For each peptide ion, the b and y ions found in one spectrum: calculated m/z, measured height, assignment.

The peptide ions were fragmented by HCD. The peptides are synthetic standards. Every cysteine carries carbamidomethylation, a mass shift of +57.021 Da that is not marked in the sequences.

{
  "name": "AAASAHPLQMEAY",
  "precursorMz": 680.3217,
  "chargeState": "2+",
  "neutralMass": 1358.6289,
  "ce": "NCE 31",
  "mz_values": [143.081, 182.081, 253.118, 372.188, 382.161, 424.225, 489.745, 509.247, 554.266, 719.383, 847.442, 851.397, 978.483, 1107.525, 1178.562],
  "intensity_values": [30, 100, 60, 7, 4, 13, 8, 34, 10, 8, 39, 5, 24, 35, 16],
  "assignment": ["b2", "y1", "y2", "b5", "y3", "b9++", "b10++", "b6", "b11++", "b8", "b9", "y7", "b10", "b11", "b12"]
}

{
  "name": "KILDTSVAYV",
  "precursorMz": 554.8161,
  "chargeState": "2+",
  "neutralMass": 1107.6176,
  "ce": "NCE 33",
  "mz_values": [118.086, 242.186, 281.150, 355.270, 470.297, 571.345, 658.377, 757.445, 828.483, 991.546],
  "intensity_values": [39, 5, 69, 6, 7, 7, 32, 52, 100, 14],
  "assignment": ["y1", "b2", "y2", "b3", "b4", "b5", "b6", "b7", "b8", "b9"]
}

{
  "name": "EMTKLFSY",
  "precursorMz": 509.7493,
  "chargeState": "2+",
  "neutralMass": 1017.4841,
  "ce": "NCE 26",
  "mz_values": [182.081, 261.090, 269.113, 362.138, 375.696, 379.708, 416.182, 419.212, 445.228, 490.233, 529.266, 603.317, 657.361, 750.385, 758.408, 837.417, 889.449],
  "intensity_values": [100, 8, 96, 1, 1, 6, 9, 1, 3, 1, 4, 2, 11, 3, 29, 4, 2],
  "assignment": ["y1", "b2", "y2", "b3", "b6++", "y6++", "y3", "b7++", "y7++", "b4", "y4", "b5", "y5", "b6", "y6", "b7", "y7"]
}

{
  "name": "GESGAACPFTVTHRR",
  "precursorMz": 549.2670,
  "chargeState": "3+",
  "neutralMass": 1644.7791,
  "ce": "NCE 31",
  "mz_values": [175.119, 187.071, 274.103, 402.162, 507.286, 569.327, 587.301, 622.819, 658.338, 686.849, 730.365, 1013.564],
  "intensity_values": [4, 19, 3, 1, 25, 1, 22, 49, 20, 38, 100, 2],
  "assignment": ["y1", "b2", "b3", "b5", "y8++", "y4", "y9++", "y10++", "y11++", "y12++", "y13++", "y8"]
}

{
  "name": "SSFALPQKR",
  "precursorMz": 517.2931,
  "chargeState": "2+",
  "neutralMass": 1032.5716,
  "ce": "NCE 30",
  "mz_values": [175.071, 175.119, 322.140, 393.177, 430.261, 506.261, 528.325, 603.314, 641.409, 712.446, 859.515],
  "intensity_values": [12, 37, 16, 37, 51, 12, 100, 23, 25, 32, 11],
  "assignment": ["b2", "y1", "b3", "b4", "y7++", "b5", "y4", "b6", "y5", "y6", "y7"]
}

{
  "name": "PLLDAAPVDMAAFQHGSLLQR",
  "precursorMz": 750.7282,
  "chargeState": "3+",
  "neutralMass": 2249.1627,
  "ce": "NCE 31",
  "mz_values": [175.119, 211.144, 324.228, 439.255, 510.292, 581.329, 673.399, 679.854, 737.367, 810.458, 835.428, 870.946, 906.465, 938.517, 1020.520, 1085.585, 1156.622, 1227.659],
  "intensity_values": [30, 95, 21, 28, 10, 12, 29, 11, 9, 43, 100, 24, 21, 29, 44, 19, 15, 19],
  "assignment": ["y1", "b2", "b3", "b4", "b5", "b6", "y6", "y12++", "y13++", "y7", "y15++", "y16++", "y17++", "y8", "y19++", "y9", "y10", "y11"]
}

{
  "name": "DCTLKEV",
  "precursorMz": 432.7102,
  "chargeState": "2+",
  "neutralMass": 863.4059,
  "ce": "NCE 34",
  "mz_values": [118.086, 244.658, 247.129, 276.065, 295.181, 309.649, 374.171, 375.224, 377.113, 488.308, 589.356, 618.292, 747.334, 749.386],
  "intensity_values": [52, 1, 7, 57, 1, 1, 1, 100, 26, 31, 34, 1, 14, 2],
  "assignment": ["y1", "y4++", "y2", "b2", "y5++", "b5++", "b6++", "y3", "b3", "y4", "y5", "b5", "b6", "y6"]
}

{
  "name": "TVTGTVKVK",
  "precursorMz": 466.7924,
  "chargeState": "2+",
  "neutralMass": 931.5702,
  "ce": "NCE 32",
  "mz_values": [147.113, 201.123, 246.181, 359.193, 366.734, 374.276, 473.345, 574.392, 631.414, 732.461],
  "intensity_values": [59, 66, 13, 17, 14, 20, 7, 9, 21, 100],
  "assignment": ["y1", "b2", "y2", "b4", "y7++", "y3", "y4", "y5", "y6", "y7"]
}

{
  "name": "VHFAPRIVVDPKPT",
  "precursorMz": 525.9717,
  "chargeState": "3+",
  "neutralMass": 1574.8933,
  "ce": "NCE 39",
  "mz_values": [120.066, 217.118, 237.135, 345.213, 354.701, 384.203, 411.243, 442.266, 455.240, 460.777, 567.825, 680.398, 708.394, 821.478, 920.547, 1019.615, 1134.642],
  "intensity_values": [1, 100, 46, 2, 1, 9, 3, 5, 2, 2, 1, 9, 1, 1, 1, 1, 6],
  "assignment": ["y1", "y2", "b2", "y3", "b6++", "b3", "b7++", "y4", "b4", "b8++", "b10++", "b12++", "b6", "b7", "b8", "b9", "b10"]
}

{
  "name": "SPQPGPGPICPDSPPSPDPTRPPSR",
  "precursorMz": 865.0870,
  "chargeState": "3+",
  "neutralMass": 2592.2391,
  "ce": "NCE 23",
  "mz_values": [175.119, 185.092, 313.151, 405.733, 410.203, 456.257, 467.225, 511.773, 652.341, 695.857, 801.897, 810.458, 831.436, 881.912, 986.981, 1015.492, 1064.018, 1069.502, 1092.529, 1141.055, 1203.546, 1205.084, 1783.796],
  "intensity_values": [2, 4, 13, 39, 2, 4, 9, 2, 9, 36, 11, 6, 2, 11, 9, 2, 17, 3, 11, 100, 9, 7, 4],
  "assignment": ["y1", "b2", "b3", "y7++", "b4", "y4", "b5", "y9++", "y12++", "y13++", "y15++", "y7", "b9", "y16++", "y18++", "y19++", "y20++", "b21++", "y21++", "y22++", "b12", "y23++", "b18"]
}

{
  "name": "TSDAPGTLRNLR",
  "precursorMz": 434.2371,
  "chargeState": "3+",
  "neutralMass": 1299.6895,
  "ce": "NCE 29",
  "mz_values": [175.119, 189.087, 288.203, 304.114, 415.254, 463.780, 499.299, 556.812, 600.328],
  "intensity_values": [7, 12, 3, 6, 3, 47, 67, 100, 53],
  "assignment": ["y1", "b2", "y2", "b3", "y7++", "y8++", "y9++", "y10++", "y11++"]
}

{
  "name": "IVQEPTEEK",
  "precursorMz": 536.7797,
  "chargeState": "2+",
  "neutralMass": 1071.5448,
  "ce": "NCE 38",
  "mz_values": [147.113, 213.160, 276.155, 302.153, 341.218, 405.198, 470.261, 506.246, 603.298, 732.341, 860.400, 959.468],
  "intensity_values": [7, 17, 17, 12, 5, 11, 1, 14, 100, 13, 13, 10],
  "assignment": ["y1", "b2", "y2", "y5++", "b3", "y3", "b4", "y4", "y5", "y6", "y7", "y8"]
}

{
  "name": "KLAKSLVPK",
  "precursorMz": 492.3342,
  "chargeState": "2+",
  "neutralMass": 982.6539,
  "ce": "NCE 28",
  "mz_values": [147.113, 242.186, 244.166, 313.223, 343.234, 419.281, 428.287, 441.318, 543.350, 641.434, 671.445, 740.503, 742.482, 855.566],
  "intensity_values": [16, 7, 100, 4, 3, 7, 12, 6, 7, 6, 6, 88, 39, 31],
  "assignment": ["y1", "b2", "y2", "b3", "y3", "b8++", "y8++", "b4", "y5", "b6", "y6", "b7", "y7", "y8"]
}

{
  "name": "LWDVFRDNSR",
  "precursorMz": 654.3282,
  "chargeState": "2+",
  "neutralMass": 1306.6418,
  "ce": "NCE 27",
  "mz_values": [175.119, 300.171, 376.194, 397.699, 415.198, 447.233, 491.221, 504.746, 514.266, 597.786, 817.436, 932.462, 1008.486, 1046.505, 1133.537],
  "intensity_values": [15, 13, 53, 3, 15, 100, 8, 17, 5, 13, 4, 43, 3, 4, 10],
  "assignment": ["y1", "b2", "y3", "y6++", "b3", "y7++", "y4", "y8++", "b4", "y9++", "b6", "b7", "y8", "b8", "b9"]
}